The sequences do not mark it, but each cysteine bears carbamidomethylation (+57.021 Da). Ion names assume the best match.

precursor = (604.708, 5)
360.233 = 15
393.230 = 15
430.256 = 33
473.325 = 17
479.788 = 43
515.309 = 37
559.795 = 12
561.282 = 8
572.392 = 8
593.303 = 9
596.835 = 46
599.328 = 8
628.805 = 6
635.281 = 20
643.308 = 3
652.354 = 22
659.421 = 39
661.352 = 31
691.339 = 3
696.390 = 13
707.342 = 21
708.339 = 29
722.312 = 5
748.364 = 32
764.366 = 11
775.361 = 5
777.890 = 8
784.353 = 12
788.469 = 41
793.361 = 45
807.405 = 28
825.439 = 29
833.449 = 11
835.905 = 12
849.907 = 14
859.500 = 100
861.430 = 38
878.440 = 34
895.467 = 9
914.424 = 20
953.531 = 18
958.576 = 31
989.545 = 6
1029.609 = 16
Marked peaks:
ion	m/z
y3	360.233
b4	393.230
y8^2+	430.256
y4	473.325
y9^2+	479.788
y10^2+	515.309
b11^2+	561.282
y5	572.392
b6	593.303
y11^2+	596.835
y12-H2O^2+	652.354
y6	659.421
y12^2+	661.352
b13^2+	707.342
b7	708.339
b15-H2O^2+	784.353
y7	788.469
b15^2+	793.361
b8	807.405
b16^2+	849.907
y8	859.500
b9	878.440
b17^2+	914.424
y9	958.576
y10	1029.609
Top hit: GVHVAEDVAKDYEDGLEYAVAESVIGKR (99%)
Modified residues: none
Explained intensity: 74%
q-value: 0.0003
Apparently also in the isolation window: ARYDEIIKEVSSYLK (3+, m/z 605.33): b5 635.281, b6 748.364, y7 825.439, y8 953.531, b8 989.545

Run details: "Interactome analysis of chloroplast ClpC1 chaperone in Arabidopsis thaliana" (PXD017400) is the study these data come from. Species of origin: Arabidopsis thaliana. Strep-Tactin XT affinity purification, SDS-PAGE, 6 gel slices per lane, in-gel trypsin digestion, nanoLC C18 100 min gradient, Q Exactive data-dependent MS/MS. Sample conditions: material: rosette leaf, StrepTactin affinity eluate. Enzyme: trypsin. The instrument was Q Exactive.